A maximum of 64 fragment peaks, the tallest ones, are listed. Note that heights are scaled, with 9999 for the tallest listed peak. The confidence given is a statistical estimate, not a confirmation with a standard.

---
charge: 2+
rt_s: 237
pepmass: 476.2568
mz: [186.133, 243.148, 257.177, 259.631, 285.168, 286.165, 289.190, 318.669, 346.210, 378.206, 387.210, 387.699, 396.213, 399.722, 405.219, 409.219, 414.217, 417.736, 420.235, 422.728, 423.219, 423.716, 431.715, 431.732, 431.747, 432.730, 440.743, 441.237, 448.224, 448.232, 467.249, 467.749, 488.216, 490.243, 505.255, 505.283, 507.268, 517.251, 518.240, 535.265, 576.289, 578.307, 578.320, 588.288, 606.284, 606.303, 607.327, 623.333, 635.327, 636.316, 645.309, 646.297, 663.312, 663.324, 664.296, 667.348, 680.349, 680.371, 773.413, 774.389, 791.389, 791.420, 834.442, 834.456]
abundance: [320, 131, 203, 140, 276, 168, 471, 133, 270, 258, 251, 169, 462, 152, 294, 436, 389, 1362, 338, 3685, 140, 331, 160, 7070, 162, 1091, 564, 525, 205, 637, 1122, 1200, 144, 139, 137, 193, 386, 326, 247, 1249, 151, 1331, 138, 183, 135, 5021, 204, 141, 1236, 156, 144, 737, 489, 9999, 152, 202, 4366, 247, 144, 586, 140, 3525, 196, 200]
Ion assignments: 289.190 [y3], 346.210 [y4], 667.348 [y7], 285.168 [b2], 448.232 [b3], 535.265 [b4], 606.303 [b5], 663.324 [b6], 791.420 [b7], 396.213 [b7++], 431.732 [b8++], 517.251 [b4-H2O], 518.240 [b4-NH3], 588.288 [b5-H2O], 645.309 [b6-H2O], 646.297 [b6-NH3], 773.413 [b7-H2O], 774.389 [b7-NH3], 387.210 [b7-H2O++], 387.699 [b7-NH3++], 422.728 [b8-H2O++], 423.219 [b8-NH3++], 257.177 [a2], 420.235 [a3], 507.268 [a4], 578.307 [a5], 635.327 [a6], 467.249 [prec-H2O++], 467.749 [prec-H2O++ isotope]
Top hit: RQYSAGKAA [confident, 99%]
Share of listed intensity explained: 75%; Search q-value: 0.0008; Organism: Mus musculus; Measured neutral mass: 950.499 Da; Order not shown by the fragments: R1-Q2

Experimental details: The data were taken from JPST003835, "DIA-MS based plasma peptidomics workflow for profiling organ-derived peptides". Sample origin: Mus musculus. Experimental condition: material: liver; extract: endogenous peptide extract. The analysis was done without digesting the sample with a protease. Analysis was carried out on timsTOF HT.